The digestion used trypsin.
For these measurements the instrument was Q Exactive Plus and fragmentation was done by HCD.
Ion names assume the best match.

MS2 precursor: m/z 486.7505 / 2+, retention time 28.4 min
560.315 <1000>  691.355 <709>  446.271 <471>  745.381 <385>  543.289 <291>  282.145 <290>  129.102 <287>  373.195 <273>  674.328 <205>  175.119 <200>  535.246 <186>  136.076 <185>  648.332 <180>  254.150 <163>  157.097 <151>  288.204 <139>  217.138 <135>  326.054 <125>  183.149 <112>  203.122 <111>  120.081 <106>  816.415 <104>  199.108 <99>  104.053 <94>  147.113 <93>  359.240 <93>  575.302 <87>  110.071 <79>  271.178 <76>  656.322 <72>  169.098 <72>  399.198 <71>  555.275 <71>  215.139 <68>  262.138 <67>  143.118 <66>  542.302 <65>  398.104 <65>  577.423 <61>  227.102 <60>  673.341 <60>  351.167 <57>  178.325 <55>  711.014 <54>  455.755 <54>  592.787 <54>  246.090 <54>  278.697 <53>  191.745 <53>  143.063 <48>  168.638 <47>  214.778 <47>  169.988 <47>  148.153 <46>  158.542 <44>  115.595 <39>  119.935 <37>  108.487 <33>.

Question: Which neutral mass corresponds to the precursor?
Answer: First m/z − 1.00728, then × 2: 971.486 Da.

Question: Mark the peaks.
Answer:
175.119: y1+
288.204: y2+
359.240: y3+
446.271: y4+
560.315: y5+
691.355: y6+
282.145: b3+
271.178: y2-NH3+
542.302: y5-H2O+
543.289: y5-NH3+
673.341: y6-H2O+
674.328: y6-NH3+
254.150: a3+
246.090: int MN
104.053: imm M

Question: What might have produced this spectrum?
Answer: (pyro)-QAVMNSALR, probability 99%